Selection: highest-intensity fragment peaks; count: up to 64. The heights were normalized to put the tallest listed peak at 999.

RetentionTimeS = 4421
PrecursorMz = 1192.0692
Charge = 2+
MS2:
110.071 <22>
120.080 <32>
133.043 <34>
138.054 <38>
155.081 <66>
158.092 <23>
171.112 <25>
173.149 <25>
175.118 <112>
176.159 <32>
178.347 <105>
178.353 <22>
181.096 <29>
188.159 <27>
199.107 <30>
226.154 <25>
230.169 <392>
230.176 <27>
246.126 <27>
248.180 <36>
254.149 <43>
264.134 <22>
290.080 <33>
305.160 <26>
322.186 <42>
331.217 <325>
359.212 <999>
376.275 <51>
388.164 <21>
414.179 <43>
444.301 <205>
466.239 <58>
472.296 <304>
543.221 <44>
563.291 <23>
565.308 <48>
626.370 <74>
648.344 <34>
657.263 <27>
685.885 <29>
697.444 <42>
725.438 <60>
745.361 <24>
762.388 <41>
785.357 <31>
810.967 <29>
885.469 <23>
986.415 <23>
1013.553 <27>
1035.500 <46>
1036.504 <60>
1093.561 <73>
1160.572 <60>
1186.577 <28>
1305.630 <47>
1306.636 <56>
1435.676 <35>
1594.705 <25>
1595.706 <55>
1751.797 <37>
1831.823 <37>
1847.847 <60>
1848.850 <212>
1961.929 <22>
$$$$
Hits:
#1 [TMT6plex]-EIPGVC[Carbamidomethyl]ENGVC[Carbamidomethyl]INM[Oxidation]VGSFR (0.99)
Molecular formula: C97[13C]4H164N27[15N]O32S3
Backbone bonds with an ion: 9 of 18
Annotated peaks: y1+ at 175.118, y2+ at 322.186, y4+ at 466.239, y5+ at 565.308, b1+ at 359.212, b2+ at 472.296, b4+ at 626.370, b5+ at 725.438, b6+ at 885.469, y1-NH3+ at 158.092, y2-NH3+ at 305.160, y6-CH4SO+ at 648.344, y7-CH4SO+ at 762.388, y9-CH4SO+ at 1035.500, y12-CH4SO+ at 1305.630, y14-CH4SO+ at 1594.705, y17-CH4SO+ at 1847.847, a1+ at 331.217, a2+ at 444.301, a5+ at 697.444, internal PG at 155.081, internal PGV at 254.149, internal C[Carbamidomethyl]E at 290.080, internal C[Carbamidomethyl]IN at 388.164, internal PGVC[Carbamidomethyl] at 414.179, internal PGVC[Carbamidomethyl]E at 543.221, internal PGVC[Carbamidomethyl]EN at 657.263, imm(F) at 120.080, imm(C(cam)) at 133.043, whole tag at 230.169, y9-CH4SO+ M+1 at 1036.504, y12-CH4SO+ M+1 at 1306.636

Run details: Species in the dataset: Homo sapiens and Mus musculus. Digestion protease: trypsin. Fragmentation by HCD; spectra measured on LTQ Orbitrap.